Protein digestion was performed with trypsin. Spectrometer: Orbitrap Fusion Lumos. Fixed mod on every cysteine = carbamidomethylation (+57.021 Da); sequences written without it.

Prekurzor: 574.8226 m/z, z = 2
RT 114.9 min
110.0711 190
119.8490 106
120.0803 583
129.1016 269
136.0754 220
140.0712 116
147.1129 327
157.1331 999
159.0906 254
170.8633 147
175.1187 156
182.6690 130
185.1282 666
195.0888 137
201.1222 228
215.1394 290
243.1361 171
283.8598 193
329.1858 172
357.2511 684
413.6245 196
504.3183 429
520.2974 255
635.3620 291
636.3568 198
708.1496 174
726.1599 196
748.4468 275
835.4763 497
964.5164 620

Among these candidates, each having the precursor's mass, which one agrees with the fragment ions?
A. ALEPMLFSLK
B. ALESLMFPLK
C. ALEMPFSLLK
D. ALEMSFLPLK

B = ALESLMFPLK. Matched fragment ions of the b and y series: 4 for A, 8 for B, 4 for C and 5 for D.

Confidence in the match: confident
Fragment matches:
mz,ion
120.08,Imm-F
129.10,y1-H2O
147.11,y1
157.13,a2
185.13,b2
201.12,internal SL
215.14,internal LE-CO
243.14,internal LE
357.25,y3
504.32,y4
635.36,y5
748.45,y6
835.48,y7
964.52,y8